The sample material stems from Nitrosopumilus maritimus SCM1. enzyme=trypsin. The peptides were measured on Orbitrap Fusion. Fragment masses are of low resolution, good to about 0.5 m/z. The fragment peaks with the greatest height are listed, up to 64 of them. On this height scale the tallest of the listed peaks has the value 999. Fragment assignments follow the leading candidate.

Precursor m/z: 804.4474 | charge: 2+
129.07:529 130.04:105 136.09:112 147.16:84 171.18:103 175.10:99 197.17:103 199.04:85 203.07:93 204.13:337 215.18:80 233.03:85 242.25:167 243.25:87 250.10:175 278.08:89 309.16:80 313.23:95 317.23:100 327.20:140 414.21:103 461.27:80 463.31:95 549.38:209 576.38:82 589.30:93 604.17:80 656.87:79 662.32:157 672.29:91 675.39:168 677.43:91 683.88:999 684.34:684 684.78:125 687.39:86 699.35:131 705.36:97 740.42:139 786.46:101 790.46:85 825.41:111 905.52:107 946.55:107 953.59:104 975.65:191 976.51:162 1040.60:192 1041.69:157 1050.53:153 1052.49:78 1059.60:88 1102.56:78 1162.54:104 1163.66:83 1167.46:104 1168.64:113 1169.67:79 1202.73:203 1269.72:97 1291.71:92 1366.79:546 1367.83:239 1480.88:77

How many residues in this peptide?
It has 14 residues.

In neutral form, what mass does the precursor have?
In daltons, 1606.880, from (m/z − 1.00728) × 2.

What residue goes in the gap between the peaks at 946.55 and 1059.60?
The residue mass of leucine or isoleucine (L/I) is 113.08, which matches the gap of 113.05.

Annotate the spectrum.
683.88 [y12++], 1366.79 [y12+], 129.07 [y1-H2O+], 204.13 [y2+], 1367.83 [y12+ M+1], 549.38 [y5+], 1040.60 [y9+], 242.25 [b2+], 1041.69 [y9+ M+1], 662.32 [y6+], 740.42 [y13++], 1168.64 [y10+], 136.09 [Y immonium], 825.41 [y7+], 946.55 [b8+], 953.59 [y8+], 317.23 [y3+], 1269.72 [y11+], 1291.71 [b11+], 1059.60 [b9+], 147.16 [y1+], 1169.67 [y10+ M+1]

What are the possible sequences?
KIPTQSQYITMIGK
Estimated confidence: almost certain, 99%

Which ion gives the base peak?
Ion y12++ is the peak at m/z 683.88: the last 12 residues (PTQSQYITMIGK), charge 2+.